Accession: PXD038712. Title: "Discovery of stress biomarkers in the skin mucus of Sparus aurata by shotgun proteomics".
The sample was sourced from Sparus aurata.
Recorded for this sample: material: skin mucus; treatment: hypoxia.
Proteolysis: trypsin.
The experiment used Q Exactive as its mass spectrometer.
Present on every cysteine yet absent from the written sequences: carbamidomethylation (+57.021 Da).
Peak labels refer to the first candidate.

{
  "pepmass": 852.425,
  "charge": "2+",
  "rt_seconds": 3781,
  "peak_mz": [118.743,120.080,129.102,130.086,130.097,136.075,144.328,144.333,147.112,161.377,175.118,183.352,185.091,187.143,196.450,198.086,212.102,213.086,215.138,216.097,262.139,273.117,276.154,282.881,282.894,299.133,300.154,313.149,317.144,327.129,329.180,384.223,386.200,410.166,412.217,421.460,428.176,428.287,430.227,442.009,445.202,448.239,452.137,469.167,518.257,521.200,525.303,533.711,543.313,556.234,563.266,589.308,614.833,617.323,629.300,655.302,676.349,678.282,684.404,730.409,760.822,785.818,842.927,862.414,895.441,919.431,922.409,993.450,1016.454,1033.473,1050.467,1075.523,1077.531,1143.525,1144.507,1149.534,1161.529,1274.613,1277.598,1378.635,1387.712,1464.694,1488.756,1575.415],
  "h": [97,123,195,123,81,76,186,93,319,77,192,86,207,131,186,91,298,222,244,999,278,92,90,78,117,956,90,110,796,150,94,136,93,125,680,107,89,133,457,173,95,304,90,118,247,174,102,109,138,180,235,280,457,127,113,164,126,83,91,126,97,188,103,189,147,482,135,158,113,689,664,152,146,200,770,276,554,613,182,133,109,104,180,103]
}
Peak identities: 147.11 y1 +K, 262.14 y2 +D, 448.24 y4 +SV, 563.27 y5 +D, 676.35 y6 +I, 862.41 y8 +GE, 919.43 y9 +G, 1033.47 y10 +N, 1161.53 y11 +Q, 1274.61 y12 +I, 1387.71 y13 +L, 1488.76 y14 +T, 216.10 b2 +SQ, 317.14 b3 +T, 430.23 b4 +L, 543.31 b5 +I, 129.10 y1-H2O, 130.09 y1-NH3, 1016.45 y10-NH3, 1143.53 y11-H2O, 1144.51 y11-NH3, 629.30 y12-NH3++, 198.09 b2-H2O, 299.13 b3-H2O, 412.22 b4-H2O, 525.30 b5-H2O, 187.14 int TL-CO, 215.14 int TL, 300.15 int GEI
Ranking:
1) SQTLIQNGGEIDSVDK	0.99
PTMs: none
Molecular formula: C70H118N20O29
Monoisotopic mass: 1702.8374 Da
Matched intensity: 55%
Backbone bonds with an ion: 12 of 15
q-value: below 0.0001
Protein match: Ankyrin repeat domain 44 (ANKRD44, A0A671YPC2)
Position in protein: 322-337
Taxon: Sparus aurata
Order not fixed by the main ion series: S1-Q2, G9-E10, S13-V14